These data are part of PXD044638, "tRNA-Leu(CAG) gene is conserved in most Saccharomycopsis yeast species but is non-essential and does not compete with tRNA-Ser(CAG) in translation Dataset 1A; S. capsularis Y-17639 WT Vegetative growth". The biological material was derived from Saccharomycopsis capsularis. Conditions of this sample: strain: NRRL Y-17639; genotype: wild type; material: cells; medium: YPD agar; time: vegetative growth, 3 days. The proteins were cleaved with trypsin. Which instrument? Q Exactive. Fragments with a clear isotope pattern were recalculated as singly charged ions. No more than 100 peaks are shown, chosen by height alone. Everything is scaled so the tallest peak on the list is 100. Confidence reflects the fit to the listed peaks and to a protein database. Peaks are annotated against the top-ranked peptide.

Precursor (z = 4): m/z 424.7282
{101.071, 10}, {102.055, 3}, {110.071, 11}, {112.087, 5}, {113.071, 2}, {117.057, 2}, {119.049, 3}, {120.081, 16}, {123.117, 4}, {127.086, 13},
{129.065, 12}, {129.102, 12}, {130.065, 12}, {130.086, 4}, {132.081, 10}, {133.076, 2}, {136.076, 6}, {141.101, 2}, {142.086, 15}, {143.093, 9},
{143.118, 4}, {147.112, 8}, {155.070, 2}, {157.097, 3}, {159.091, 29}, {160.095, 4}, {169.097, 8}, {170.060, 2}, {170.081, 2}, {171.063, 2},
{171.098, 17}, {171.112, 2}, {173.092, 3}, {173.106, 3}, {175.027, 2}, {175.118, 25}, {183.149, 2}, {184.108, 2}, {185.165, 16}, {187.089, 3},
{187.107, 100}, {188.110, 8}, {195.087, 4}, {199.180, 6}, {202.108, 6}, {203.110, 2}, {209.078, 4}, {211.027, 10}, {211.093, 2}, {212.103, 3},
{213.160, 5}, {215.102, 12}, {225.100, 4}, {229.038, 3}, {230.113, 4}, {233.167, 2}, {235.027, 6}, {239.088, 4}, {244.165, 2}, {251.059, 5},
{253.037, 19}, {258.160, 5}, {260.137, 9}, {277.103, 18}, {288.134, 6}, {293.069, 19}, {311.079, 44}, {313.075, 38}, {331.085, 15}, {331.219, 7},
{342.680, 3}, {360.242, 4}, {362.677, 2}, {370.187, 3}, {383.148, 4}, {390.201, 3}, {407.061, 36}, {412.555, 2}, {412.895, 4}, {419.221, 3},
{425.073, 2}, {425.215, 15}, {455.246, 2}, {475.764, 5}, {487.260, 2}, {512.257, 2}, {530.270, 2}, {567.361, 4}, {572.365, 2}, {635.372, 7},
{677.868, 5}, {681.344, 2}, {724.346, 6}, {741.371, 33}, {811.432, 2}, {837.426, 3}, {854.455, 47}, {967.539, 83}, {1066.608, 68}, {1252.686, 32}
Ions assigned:
mz,ion
175.118,y1+
331.219,y2+
342.680,y5++
741.371,y6+
854.455,y7+
967.539,y8+
1066.608,y9+
1252.686,y10+
215.102,b2+
530.270,y4-NH3+
724.346,y6-NH3+
362.677,y6-NH3++
837.426,y7-NH3+
419.221,y7-NH3++
475.764,y8-NH3++
187.107,a2+
101.071,internal-GA-CO
129.065,internal-GA
129.102,internal-VG-CO
143.118,internal-LG-CO
157.097,internal-VG
171.112,internal-LG
173.092,internal-AT
185.165,internal-VI-CO
195.087,internal-GH
212.103,internal-GAT-H2O
213.160,internal-VI
225.100,internal-HS
230.113,internal-GAT
260.137,internal-TW-CO
288.134,internal-TW
102.055,imm. E
110.071,imm. H
112.087,imm. R-NH3
159.091,imm. W
160.095,imm. W isotope
188.110,a2+ isotope
Leading candidate: DVGATWVILGHSERR, confident
Error: -0.9 ppm | Intensity explained: 56% | Backbone bonds with an ion: 9 of 14